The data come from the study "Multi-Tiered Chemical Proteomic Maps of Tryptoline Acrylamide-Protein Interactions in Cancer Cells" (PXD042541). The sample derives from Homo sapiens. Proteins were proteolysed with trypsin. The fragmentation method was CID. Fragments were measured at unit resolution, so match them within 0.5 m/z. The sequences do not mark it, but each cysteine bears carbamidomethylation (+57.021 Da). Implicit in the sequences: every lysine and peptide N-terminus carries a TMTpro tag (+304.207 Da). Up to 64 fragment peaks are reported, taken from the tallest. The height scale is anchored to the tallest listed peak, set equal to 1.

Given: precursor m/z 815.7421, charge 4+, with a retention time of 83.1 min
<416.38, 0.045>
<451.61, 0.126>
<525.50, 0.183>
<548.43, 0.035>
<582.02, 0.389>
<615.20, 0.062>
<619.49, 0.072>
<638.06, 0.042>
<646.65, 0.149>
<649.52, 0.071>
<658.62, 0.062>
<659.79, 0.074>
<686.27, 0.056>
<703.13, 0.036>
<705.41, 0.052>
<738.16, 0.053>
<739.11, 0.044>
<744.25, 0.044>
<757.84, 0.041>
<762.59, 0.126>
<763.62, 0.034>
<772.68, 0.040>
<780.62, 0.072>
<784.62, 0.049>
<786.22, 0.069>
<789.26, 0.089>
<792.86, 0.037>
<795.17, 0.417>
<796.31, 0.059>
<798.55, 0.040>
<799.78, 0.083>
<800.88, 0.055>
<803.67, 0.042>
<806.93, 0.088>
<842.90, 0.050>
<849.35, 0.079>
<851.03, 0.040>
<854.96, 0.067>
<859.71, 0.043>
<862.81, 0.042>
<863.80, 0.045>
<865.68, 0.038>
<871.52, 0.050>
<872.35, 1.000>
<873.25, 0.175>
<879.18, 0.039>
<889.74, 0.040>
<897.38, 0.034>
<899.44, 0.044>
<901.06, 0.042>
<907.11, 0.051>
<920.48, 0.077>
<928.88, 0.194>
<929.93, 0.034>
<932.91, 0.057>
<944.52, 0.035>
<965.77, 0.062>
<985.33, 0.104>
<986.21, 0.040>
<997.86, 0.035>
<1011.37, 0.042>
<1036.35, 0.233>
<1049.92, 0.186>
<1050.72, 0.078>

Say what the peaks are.
451.61 = y1 +K, 872.35 = y7++, 928.88 = y8++ +L, 985.33 = y9++ +L, 1049.92 = y10++ +E, 649.52 = b3 +ESQ, 762.59 = b4 +I, 525.50 = b7++ +SAE, 582.02 = b8++ +I, 646.65 = b9++ +E, 763.62 = b4 13C

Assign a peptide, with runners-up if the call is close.
ESQISAEIELLPTNDKKK [0.99]

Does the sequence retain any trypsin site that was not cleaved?
The sequence shows 2: after K16 and K17.

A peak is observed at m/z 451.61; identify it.
That peak, m/z 451.61, is y1: the last residue (K), charge 1+.

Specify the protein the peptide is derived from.
AP-2 complex subunit mu (AP2M1, Q96CW1), residues 363 to 380.

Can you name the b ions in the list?
b3, b4, b7, b8 and b9.